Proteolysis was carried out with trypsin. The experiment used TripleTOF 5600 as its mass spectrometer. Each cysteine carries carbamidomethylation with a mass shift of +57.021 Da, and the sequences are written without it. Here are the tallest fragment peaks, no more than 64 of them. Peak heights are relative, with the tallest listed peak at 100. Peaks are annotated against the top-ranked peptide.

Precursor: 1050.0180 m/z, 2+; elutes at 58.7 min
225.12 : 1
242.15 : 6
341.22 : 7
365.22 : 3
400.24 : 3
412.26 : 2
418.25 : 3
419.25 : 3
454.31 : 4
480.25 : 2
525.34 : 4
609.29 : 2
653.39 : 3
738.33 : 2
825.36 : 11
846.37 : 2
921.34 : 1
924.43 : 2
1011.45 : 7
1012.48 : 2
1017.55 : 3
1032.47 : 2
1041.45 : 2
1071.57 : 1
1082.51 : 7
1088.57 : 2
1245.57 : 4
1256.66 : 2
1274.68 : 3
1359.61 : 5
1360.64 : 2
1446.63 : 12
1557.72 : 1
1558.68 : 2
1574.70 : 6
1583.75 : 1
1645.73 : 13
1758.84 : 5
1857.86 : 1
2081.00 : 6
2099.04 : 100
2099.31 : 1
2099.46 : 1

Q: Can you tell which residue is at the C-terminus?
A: The residue is lysine (K).

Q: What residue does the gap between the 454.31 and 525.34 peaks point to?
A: The gap equals 71.03 and corresponds to alanine (A), which has a residue mass of 71.04.

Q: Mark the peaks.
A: 365.22 (y3 +FAK), 480.25 (y4 +D), 609.29 (y5 +E), 738.33 (y6 +E), 825.36 (y7 +S), 924.43 (y8 +V), 1011.45 (y9 +S), 1082.51 (y10 +A), 1245.57 (y11 +Y), 1359.61 (y12 +N), 1446.63 (y13 +S), 1574.70 (y14 +Q), 1645.73 (y15 +A), 1758.84 (y16 +I), 1857.86 (y17 +V), 242.15 (b2 +IQ), 341.22 (b3 +V), 454.31 (b4 +I), 525.34 (b5 +A), 653.39 (b6 +Q), 1017.55 (b9 +SNY), 1088.57 (b10 +A), 1274.68 (b12 +SV), 225.12 (b2-NH3), 1071.57 (b10-NH3), 1256.66 (b12-H2O), 2099.04 (p), 412.26 (int. QVIA)

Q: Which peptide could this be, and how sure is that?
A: IQVIAQSNYASVSEEDFAK 99%

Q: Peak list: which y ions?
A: y3, y4, y5, y6, y7, y8, y9, y10, y11, y12, y13, y14, y15, y16 and y17.

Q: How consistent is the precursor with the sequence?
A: The deviation from the calculated m/z of 1050.0182 is -0.2 ppm.